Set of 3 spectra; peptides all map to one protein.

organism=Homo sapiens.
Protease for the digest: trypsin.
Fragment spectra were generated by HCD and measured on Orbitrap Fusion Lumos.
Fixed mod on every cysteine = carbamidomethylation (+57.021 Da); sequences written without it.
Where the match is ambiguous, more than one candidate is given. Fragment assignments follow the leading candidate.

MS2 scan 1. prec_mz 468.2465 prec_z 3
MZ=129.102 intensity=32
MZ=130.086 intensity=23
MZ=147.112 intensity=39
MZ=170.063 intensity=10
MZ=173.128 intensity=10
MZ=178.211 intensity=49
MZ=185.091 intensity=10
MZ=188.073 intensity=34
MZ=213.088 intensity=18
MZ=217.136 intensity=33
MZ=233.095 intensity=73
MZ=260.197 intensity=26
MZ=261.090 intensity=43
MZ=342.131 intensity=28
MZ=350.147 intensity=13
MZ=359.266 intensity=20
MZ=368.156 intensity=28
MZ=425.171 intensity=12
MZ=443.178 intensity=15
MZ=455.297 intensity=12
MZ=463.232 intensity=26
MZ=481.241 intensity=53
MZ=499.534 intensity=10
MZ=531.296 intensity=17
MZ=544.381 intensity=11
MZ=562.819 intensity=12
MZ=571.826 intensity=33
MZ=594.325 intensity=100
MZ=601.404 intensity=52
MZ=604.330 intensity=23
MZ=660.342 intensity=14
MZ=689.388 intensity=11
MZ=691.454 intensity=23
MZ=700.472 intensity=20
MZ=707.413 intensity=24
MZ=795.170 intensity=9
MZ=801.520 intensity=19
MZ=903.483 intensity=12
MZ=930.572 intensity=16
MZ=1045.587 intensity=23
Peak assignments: 233.10 (a2); 601.40 (y4); 261.09 (b2); 147.11 (y1); 571.83 (y9(2+)); 129.10 (y1-H2O); 342.13 (int(EPD)); 260.20 (y2); 1045.59 (y8); 130.09 (y1-NH3); 700.47 (y5); 359.27 (y3); 801.52 (y6); 930.57 (y7); 443.18 (int(PDET)); 562.82 (y9-H2O(2+)); 455.30 (int(K(+114.04)VL))
Candidate peptides:
- MEPDETVK(+114.04)VLK, probability 0.99

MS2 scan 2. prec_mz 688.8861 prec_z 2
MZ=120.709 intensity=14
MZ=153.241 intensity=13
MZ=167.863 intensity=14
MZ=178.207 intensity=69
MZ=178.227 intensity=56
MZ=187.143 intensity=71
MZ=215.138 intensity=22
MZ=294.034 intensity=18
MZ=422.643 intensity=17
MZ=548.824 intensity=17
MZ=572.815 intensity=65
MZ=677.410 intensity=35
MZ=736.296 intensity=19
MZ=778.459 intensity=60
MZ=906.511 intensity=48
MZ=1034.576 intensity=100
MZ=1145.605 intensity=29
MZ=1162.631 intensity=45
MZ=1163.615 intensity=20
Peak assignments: 1034.58 (y7); 187.14 (a2); 572.82 (y8-H2O(2+)); 778.46 (y5); 906.51 (y6); 1162.63 (y8); 677.41 (y4); 1145.61 (y8-NH3); 215.14 (b2)
Candidate peptides:
- TLQQQTFK(+114.04)IR, probability 0.99

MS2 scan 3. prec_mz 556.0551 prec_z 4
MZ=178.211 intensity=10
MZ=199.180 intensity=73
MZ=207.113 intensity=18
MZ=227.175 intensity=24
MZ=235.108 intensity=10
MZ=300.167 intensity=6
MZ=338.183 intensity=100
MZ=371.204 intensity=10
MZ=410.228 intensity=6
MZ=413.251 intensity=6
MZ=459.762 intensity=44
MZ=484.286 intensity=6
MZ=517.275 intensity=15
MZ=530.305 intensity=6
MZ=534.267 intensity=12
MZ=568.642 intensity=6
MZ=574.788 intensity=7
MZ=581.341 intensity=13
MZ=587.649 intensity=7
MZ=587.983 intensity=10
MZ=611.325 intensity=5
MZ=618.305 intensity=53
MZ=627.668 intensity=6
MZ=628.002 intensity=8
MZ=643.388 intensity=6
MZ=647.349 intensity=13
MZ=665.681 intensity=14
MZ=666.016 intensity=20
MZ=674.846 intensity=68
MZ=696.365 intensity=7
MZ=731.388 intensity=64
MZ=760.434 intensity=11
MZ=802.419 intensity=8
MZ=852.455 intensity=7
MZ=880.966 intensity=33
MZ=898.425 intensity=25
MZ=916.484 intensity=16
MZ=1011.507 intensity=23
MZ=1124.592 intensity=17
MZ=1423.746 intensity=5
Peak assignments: 338.18 (y2); 199.18 (a2); 674.85 (y11(2+)); 731.39 (y12(2+)); 618.31 (y10(2+)); 459.76 (y7(2+)); 880.97 (y14(2+)); 227.18 (b2); 666.02 (y16(3+) isotope); 207.11 (int(YA-CO)); 916.48 (y15(2+)); 517.28 (y8(2+)); 665.68 (y16(3+)); 534.27 (int(YAGK(+114.04))); 760.43 (b6); 235.11 (int(YA)); 587.98 (y14(3+) isotope); 371.20 (int(AGK(+114.04))); 802.42 (y6-NH3); 587.65 (y14(3+)); 574.79 (y9(2+)); 852.46 (y13(2+)); 413.25 (int(GK(+114.04)I)); 484.29 (int(AGK(+114.04)I)); 568.64 (y13(3+)); 410.23 (y6(2+)); 300.17 (int(GK(+114.04))); 611.33 (y15(3+))
Candidate peptides:
- LIYAGK(+114.04)ILSDDVPIRDYR, probability 0.99

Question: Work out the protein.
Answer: UV excision repair protein RAD23 homolog A (RAD23A, P54725).

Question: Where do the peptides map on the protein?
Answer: TLQQQTFKIR (9-18), MEPDETVKVLK (19-29), LIYAGKILSDDVPIRDYR (48-65).

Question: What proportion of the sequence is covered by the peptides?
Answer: Covered: 39 of 363 residues = 11%.